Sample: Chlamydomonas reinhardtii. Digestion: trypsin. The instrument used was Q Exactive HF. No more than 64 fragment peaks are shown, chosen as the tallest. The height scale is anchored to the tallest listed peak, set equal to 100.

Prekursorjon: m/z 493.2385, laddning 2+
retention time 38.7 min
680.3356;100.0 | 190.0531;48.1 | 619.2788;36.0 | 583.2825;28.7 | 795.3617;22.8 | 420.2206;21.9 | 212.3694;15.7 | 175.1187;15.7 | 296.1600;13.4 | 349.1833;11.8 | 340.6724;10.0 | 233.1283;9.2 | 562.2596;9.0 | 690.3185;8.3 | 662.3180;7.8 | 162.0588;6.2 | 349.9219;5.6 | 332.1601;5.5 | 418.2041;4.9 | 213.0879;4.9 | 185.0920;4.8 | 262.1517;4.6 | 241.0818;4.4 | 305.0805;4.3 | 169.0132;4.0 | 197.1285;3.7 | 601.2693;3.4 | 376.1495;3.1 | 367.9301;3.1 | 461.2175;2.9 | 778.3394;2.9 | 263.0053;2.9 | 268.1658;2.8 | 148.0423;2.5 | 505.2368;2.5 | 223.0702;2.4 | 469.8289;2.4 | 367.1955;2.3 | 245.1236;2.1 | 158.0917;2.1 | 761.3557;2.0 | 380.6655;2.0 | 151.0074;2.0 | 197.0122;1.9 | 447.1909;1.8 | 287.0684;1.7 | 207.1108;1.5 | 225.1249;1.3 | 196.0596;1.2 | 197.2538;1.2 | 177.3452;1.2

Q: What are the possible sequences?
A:
- [Gln->pyro-Glu]-QIAAGGSGADR (0.99)

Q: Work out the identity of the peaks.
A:
- y1, 175.1187
- y4, 418.2041
- y5, 505.2368
- y6, 562.2596
- y7, 619.2788
- y8, 690.3185
- y9, 761.3557
- b2, 225.1249
- b3, 296.1600
- b4, 367.1955
- y1-NH3, 158.0917
- y7-H2O, 601.2693
- b2-H2O, 207.1108
- b4-H2O, 349.1833
- a2, 197.1285
- a3, 268.1658

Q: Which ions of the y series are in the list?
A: y1, y4, y5, y6, y7, y8 and y9.

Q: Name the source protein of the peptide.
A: Uncharacterized protein (CHLRE_05g239300v5, A0A2K3DT32), residues 43 to 53.

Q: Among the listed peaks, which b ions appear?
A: b2, b3 and b4.

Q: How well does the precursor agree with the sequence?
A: The error is 0.0 ppm, given a calculated m/z of 493.2385.